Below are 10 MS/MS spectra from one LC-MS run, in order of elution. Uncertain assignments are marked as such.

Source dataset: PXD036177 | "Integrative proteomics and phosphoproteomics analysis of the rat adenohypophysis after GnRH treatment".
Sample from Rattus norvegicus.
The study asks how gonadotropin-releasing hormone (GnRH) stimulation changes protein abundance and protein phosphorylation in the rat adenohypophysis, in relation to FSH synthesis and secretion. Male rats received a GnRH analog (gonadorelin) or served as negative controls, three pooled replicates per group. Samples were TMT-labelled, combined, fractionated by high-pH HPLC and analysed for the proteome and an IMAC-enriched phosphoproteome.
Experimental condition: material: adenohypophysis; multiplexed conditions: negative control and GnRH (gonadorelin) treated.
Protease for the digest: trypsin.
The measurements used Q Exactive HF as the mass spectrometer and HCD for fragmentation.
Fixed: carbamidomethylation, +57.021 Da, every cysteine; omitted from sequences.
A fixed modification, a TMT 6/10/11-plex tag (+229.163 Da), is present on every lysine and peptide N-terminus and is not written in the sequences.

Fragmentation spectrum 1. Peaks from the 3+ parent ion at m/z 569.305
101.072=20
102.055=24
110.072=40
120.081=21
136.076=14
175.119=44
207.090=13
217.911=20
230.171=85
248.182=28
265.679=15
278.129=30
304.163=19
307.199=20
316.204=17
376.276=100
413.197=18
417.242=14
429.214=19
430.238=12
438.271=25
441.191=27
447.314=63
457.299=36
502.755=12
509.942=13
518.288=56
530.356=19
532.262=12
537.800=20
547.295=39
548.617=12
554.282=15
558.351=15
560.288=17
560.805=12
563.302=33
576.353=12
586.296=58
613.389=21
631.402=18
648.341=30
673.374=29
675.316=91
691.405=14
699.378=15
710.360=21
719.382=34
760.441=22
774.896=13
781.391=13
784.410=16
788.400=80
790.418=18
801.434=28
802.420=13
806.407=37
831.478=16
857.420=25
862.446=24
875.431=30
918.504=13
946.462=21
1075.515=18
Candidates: no confident match
Precursor neutral mass: 1704.893 Da

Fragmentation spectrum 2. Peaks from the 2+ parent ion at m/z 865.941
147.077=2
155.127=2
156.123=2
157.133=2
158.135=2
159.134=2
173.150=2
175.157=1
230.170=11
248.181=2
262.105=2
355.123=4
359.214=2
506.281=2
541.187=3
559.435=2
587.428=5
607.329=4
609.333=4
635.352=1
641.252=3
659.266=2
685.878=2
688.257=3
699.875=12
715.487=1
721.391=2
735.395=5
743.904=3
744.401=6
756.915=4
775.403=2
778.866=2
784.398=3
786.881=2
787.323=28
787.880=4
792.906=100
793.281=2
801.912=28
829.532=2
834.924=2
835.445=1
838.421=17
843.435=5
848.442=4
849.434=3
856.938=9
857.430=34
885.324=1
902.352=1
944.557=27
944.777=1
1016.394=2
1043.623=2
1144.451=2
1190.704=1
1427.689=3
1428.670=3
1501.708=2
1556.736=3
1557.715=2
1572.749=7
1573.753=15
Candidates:
1. KQNDVFGEADQ with a sodium ion in place of a proton (+21.982 Da); the site is not settled	0.90
Species: Rattus norvegicus | Precursor neutral mass: 1729.867 Da
Ion assignments: 147.077 y1, 230.170 whole tag, 262.105 y2, 541.187 y5, 559.435 a1, 587.428 b1, 688.257 y6, 699.875 b8²⁺, 715.487 b2, 735.395 b9²⁺, 784.398 b10-NH3²⁺, 787.323 y7, 792.906 b10²⁺, 829.532 b3, 856.938 p-H2O²⁺, 857.430 p-NH3²⁺, 885.324 y8-NH3, 902.352 y8, 944.557 b4, 1016.394 y9, 1043.623 b5, 1144.451 y10, 1190.704 b6

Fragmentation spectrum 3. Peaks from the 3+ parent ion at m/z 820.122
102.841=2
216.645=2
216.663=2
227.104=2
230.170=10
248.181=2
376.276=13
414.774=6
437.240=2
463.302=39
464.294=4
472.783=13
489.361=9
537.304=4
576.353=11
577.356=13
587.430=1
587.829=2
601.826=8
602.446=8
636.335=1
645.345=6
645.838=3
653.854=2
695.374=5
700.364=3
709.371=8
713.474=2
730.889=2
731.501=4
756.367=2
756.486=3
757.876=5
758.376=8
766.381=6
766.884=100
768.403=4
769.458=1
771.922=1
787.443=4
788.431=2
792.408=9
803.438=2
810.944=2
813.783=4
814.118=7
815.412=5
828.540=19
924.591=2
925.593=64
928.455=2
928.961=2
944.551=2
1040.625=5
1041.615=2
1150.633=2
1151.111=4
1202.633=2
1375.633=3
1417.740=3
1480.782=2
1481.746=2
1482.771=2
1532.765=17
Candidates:
1. KNQDEESQDPPELLK selected as M+1	0.99
Backbone bonds with an ion: 11 of 14 | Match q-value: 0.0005 | Precursor neutral mass: 2457.344 Da (M+1 peak)
Ion assignments: 227.104 PE internal, 230.170 whole tag, 376.276 y1, 414.774 y5²⁺, 437.240 PPEL internal, 463.302 y6²⁺, 472.783 b4²⁺, 489.361 y2, 537.304 b5²⁺, 587.430 b1, 601.826 b6²⁺, 602.446 y3, 636.335 b7-H2O²⁺, 645.345 b7²⁺, 700.364 b8-H2O²⁺, 709.371 b8²⁺, 713.474 y4-H2O, 757.876 b9-H2O²⁺, 758.376 b9-NH3²⁺, 766.884 b9²⁺, 813.783 p-H2O³⁺, 814.118 p-NH3³⁺, 815.412 b10²⁺, 828.540 y5, 925.593 y6, 928.455 b12²⁺, 928.961 b12²⁺ 13C, 944.551 b4, 1040.625 y7, 1417.740 b8, 1532.765 b9

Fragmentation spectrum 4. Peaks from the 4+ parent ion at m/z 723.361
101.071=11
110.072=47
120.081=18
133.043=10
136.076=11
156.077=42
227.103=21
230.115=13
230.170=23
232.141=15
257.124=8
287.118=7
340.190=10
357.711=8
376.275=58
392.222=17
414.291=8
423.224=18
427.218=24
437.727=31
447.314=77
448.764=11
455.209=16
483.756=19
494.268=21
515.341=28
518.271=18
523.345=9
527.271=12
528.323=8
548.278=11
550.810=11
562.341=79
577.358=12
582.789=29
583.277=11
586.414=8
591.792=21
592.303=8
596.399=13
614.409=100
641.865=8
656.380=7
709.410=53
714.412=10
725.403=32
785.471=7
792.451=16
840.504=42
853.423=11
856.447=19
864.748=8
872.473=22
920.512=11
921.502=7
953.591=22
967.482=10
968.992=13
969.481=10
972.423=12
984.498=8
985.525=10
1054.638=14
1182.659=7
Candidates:
1. FLSHCLLVTLACHHPGDFTPAMH	0.90
Backbone bonds with an ion: 9 of 22 | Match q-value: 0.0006 | Precursor neutral mass: 2889.415 Da
Ion assignments: 110.072 immonium H, 120.081 immonium F, 133.043 immonium C(cam), 156.077 y1, 230.170 whole tag, 287.118 y2, 357.711 b4²⁺, 437.727 b5²⁺, 455.209 y4, 494.268 b6²⁺, 550.810 b7²⁺, 577.358 b3, 641.865 b9-H2O²⁺, 714.412 b4, 972.423 y9

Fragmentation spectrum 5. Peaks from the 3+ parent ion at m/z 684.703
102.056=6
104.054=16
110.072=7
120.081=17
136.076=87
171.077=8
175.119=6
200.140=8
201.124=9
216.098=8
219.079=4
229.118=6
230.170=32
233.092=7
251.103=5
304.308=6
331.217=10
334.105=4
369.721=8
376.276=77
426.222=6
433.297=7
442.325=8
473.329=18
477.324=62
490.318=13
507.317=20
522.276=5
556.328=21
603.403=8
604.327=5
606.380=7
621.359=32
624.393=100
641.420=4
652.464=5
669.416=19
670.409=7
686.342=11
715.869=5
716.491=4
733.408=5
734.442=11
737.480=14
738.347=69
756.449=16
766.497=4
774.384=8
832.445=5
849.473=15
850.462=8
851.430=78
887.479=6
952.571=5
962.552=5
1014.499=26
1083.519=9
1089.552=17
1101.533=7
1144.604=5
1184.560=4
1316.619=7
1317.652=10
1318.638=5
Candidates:
1. TPQISMSDIDLNMK selected as M+1	0.99
Backbone bonds with an ion: 11 of 13 | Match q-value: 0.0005 | Species: Rattus norvegicus | Precursor neutral mass: 2051.087 Da (M+1 peak)
Ion assignments: 104.054 immonium M, 230.170 whole tag, 331.217 b1, 334.105 MSD internal, 376.276 y1, 507.317 y2, 556.328 b3, 604.327 y3-NH3, 621.359 y3, 641.420 a4, 669.416 b4, 734.442 y4, 756.449 b5, 832.445 y5-NH3, 849.473 y5, 887.479 b6, 962.552 y6, 1089.552 b8, 1317.652 b10

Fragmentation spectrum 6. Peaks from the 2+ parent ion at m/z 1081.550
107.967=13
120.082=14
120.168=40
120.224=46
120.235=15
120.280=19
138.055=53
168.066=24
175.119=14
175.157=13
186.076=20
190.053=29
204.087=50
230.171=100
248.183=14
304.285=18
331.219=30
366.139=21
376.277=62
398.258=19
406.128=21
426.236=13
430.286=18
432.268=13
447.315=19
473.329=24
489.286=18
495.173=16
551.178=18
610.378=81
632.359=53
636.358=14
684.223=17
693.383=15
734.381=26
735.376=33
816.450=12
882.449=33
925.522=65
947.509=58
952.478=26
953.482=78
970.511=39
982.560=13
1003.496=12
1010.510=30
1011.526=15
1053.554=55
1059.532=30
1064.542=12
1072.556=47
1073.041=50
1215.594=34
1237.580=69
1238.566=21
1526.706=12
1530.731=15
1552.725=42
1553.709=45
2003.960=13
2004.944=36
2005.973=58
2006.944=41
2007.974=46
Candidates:
1. TTGFGMIYDSLDYAK with a sodium ion in place of a proton (+21.982 Da) (unlocalised)	0.90
Precursor neutral mass: 2161.085 Da
Ion assignments: 120.082 immonium F, 230.171 whole tag, 331.219 b1, 376.277 y1, 430.286 y2-NH3, 432.268 b2, 447.315 y2, 489.286 b3, 610.378 y3, 636.358 b4, 693.383 b5, 925.522 y6, 1073.041 p-NH3²⁺, 1237.580 b9, 1552.725 b12

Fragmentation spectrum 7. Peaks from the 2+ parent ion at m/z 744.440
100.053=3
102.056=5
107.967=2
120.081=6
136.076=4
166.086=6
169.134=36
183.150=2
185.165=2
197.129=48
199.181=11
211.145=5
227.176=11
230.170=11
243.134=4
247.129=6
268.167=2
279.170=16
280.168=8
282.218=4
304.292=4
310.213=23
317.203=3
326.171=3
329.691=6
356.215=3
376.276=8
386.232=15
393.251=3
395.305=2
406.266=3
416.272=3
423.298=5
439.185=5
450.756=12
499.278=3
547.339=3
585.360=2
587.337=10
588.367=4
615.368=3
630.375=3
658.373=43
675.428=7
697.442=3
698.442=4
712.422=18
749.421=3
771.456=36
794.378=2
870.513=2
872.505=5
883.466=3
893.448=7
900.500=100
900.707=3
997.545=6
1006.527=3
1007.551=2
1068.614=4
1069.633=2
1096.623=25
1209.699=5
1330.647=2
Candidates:
1. SVGNAIEPVILF	0.99
Backbone bonds with an ion: 10 of 11 | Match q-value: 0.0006 | Species: Rattus norvegicus | Precursor neutral mass: 1486.865 Da
Ion assignments: 102.056 immonium E, 120.081 immonium F, 166.086 y1, 169.134 PV-CO internal, 197.129 PV internal, 199.181 IL-CO internal, 227.176 IL internal, 230.170 whole tag, 243.134 IE internal, 279.170 y2, 310.213 PVI internal, 317.203 b1, 326.171 EPV internal, 416.272 b2, 423.298 PVIL internal, 587.337 b4, 588.367 y5, 630.375 a5, 658.373 b5, 771.456 b6, 872.505 a7, 883.466 b7-NH3, 900.500 b7, 997.545 b8, 1096.623 b9, 1209.699 b10

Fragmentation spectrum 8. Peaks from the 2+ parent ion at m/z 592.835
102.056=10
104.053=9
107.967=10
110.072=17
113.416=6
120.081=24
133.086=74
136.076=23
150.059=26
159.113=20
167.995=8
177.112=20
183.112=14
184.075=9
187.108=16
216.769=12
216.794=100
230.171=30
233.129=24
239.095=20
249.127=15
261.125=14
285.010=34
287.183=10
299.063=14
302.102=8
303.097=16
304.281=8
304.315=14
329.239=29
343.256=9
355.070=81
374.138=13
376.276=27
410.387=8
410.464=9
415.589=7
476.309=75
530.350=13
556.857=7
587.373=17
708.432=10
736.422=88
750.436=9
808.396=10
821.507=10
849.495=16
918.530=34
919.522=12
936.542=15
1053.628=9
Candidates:
1. VFPYISVM	0.99
Backbone bonds with an ion: 5 of 7 | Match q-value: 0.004 | Species: Rattus norvegicus | Precursor neutral mass: 1183.655 Da
Ion assignments: 104.053 immonium M, 120.081 immonium F, 136.076 immonium Y, 150.059 y1, 230.171 whole tag, 249.127 y2, 329.239 b1, 476.309 b2, 708.432 a4, 736.422 b4, 918.530 b6-H2O, 936.542 b6

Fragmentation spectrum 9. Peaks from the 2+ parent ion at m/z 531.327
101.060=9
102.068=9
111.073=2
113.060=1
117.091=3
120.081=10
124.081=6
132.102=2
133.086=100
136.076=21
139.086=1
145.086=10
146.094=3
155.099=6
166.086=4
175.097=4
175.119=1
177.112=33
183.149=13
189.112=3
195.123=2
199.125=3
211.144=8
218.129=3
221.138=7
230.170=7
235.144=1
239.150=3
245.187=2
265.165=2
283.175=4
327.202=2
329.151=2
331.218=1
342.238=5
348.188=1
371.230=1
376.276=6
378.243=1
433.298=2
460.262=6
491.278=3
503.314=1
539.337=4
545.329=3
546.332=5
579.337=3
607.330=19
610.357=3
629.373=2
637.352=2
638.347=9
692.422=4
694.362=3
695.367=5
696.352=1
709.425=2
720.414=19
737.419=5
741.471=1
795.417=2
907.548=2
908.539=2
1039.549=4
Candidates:
1. TEFLPLL	0.65
2. TEFIPLL	0.30
Precursor neutral mass: 1060.639 Da
Ion assignments (best match): 120.081 immonium F, 132.102 y1, 230.170 whole tag, 245.187 y2, 331.218 b1, 342.238 y3, 460.262 b2, 579.337 a3, 607.330 b3, 692.422 a4, 720.414 b4

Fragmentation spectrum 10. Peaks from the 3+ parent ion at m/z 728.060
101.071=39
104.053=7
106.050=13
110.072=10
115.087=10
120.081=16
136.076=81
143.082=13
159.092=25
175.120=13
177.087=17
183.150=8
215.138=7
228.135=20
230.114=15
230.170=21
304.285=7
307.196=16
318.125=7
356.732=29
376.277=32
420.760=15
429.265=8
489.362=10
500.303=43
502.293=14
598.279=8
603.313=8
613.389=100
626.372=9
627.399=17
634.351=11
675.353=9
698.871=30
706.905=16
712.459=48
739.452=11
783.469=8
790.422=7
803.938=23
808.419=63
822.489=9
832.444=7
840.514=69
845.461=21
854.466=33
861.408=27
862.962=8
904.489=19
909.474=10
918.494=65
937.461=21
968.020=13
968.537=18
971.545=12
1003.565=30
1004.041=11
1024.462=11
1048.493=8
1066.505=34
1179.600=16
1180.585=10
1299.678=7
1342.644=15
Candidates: no peptide assigned
Precursor neutral mass: 2181.158 Da